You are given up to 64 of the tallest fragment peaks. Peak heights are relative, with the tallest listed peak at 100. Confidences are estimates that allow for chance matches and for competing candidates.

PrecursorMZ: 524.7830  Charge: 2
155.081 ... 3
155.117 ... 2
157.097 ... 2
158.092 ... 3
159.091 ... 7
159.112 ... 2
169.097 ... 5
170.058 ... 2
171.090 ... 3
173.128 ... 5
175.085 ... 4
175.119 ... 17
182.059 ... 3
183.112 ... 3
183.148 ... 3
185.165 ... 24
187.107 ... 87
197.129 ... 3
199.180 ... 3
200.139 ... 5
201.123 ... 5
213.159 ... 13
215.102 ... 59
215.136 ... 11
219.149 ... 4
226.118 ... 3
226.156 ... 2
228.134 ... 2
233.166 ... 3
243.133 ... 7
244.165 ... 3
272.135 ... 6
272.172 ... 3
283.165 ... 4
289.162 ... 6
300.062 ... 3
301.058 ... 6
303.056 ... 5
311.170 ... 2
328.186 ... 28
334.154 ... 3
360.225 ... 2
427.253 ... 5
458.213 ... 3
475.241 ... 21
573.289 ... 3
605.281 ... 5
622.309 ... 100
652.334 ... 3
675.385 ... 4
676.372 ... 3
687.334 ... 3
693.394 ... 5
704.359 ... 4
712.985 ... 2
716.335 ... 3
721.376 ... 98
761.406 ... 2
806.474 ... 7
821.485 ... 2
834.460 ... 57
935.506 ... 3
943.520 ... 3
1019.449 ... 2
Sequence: DVIVFWNR [0.99]
Modified residues: none; Calculated monoisotopic mass: 1047.5502 Da; Matched intensity: 77%; Source protein: Cyclic di-GMP-binding protein (aq_1400, O67400); Protein positions: 507-514; Observed mass: 1047.551 Da; Order not fixed by the main ion series: D1-V2
Matched peaks: {"y1-NH3": 158.09, "immonium W": 159.09, "y1": 175.12, "internal VI-CO": 185.17, "a2": 187.11, "internal VI": 213.16, "b2": 215.10, "y2-NH3": 272.14, "y2": 289.16, "b3": 328.19, "internal FW": 334.15, "internal IVF": 360.23, "b4": 427.25, "y3-NH3": 458.21, "y3": 475.24, "y4-NH3": 605.28, "y4": 622.31, "y5": 721.38, "y6": 834.46}

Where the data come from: Source organism: Aquifex aeolicus. Experimental condition: strain: VF5; material: cells; medium: SME mineral medium with thiosulfate under H2/CO2; time: late exponential phase; extract: total protein extract (5% SDS), S-Trap digestion. Proteolytic enzyme: trypsin. Fragmentation by HCD; spectra measured on Q Exactive.